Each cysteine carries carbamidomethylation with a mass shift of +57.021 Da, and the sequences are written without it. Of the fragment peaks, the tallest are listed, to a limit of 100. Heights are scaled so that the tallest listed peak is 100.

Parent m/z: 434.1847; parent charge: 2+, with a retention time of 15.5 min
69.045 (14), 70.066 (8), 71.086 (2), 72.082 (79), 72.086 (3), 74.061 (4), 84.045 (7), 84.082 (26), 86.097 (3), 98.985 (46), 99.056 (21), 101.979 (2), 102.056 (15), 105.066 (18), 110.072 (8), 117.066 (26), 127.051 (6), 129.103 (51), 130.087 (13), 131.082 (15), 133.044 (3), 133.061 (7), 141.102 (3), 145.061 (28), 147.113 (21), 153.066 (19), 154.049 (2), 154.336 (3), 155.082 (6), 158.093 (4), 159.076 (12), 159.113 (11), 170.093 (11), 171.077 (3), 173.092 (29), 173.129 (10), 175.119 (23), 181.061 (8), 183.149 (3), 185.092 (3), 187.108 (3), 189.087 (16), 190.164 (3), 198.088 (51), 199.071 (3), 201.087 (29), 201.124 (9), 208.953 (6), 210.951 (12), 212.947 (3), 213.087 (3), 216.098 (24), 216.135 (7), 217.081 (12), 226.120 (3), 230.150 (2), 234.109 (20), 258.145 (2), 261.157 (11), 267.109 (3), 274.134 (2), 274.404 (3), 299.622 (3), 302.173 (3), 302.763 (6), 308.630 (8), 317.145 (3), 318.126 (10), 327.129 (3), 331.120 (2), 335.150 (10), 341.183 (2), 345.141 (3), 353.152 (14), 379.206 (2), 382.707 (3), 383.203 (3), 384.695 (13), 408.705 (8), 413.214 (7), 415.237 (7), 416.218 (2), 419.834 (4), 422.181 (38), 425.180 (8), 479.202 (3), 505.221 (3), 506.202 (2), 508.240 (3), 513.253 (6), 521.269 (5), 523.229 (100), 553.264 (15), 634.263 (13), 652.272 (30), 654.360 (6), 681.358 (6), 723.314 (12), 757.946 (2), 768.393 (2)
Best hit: GSAETSCR (confidence 0.99)
Bond coverage: 6 of 7; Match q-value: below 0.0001; Protein match: Titin (sls, Q9I7U4); Protein positions: 17549-17556; Measured neutral mass: 866.355 Da
Assignments: 74.06 Imm-T | 84.05 Imm-E-H2O | 102.06 Imm-E | 117.07 a2 | 127.05 b2-H2O | 133.04 Imm-C(cam) | 145.06 b2 | 158.09 y1-NH3 | 175.12 y1 | 198.09 b3-H2O | 216.10 b3 | 317.15 a4 | 318.13 y2-NH3 | 327.13 b4-H2O | 335.15 y2 | 345.14 b4 | 353.15 y6-H2O++ | 422.18 y3 | 425.18 precursor-H2O++ | 505.22 y4-H2O | 506.20 y4-NH3 | 523.23 y4 | 634.26 y5-H2O | 652.27 y5 | 723.31 y6

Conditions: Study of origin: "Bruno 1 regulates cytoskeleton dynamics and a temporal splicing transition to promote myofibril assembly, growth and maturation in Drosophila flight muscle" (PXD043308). Species: Drosophila melanogaster. The digestion used trypsin. Instrument used: Q Exactive HF. Fragmentation used: HCD.